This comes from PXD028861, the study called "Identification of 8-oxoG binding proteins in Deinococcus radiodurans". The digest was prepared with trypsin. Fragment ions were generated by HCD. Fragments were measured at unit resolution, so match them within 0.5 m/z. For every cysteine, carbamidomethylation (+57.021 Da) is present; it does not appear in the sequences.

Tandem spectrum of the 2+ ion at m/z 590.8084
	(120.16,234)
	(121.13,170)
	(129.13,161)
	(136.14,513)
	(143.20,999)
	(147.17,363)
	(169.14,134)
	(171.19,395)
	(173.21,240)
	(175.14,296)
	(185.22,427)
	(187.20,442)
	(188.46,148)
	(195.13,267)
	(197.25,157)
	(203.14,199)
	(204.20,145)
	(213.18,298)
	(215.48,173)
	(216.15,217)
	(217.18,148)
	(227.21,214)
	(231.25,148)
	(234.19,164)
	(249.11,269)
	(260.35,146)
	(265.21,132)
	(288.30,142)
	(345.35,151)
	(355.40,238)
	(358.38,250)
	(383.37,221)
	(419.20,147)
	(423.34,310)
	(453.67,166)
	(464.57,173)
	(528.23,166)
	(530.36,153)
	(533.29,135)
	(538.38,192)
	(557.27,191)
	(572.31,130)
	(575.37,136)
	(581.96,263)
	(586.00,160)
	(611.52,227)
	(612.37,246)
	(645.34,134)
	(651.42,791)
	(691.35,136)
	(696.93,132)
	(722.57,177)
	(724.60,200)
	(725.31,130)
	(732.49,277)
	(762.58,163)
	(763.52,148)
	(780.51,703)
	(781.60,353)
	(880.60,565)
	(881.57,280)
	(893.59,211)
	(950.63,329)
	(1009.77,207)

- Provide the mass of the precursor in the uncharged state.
  Neutral mass: 1179.602 Da; formula: (m/z − 1.00728) × 2.

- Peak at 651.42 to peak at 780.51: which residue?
  The gap equals 129.09 and corresponds to glutamate (E), which has a residue mass of 129.04.

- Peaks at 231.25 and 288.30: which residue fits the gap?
  With a residue mass of 57.02, glycine (G) matches the gap of 57.05.

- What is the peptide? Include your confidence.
  ETGLELDYLK
Reliability: 99%

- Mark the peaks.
  y1-H2O 129.13
imm Y 136.14
y1 147.17
a2 203.14
b2-H2O 213.18
b2 231.25
y2 260.35
b3 288.30
y3 423.34
b5 530.36
y4 538.38
prec-H2O++ 581.96
y5 651.42
y6 780.51
y6 isotope 781.60
y7 893.59
y8 950.63

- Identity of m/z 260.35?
  The peak at m/z 260.35 belongs to y2, i.e. the last 2 residues (LK), charge 1+.

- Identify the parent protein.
  Transport protein, putative (DR_2463, Q9RRM5), residues 40 to 49.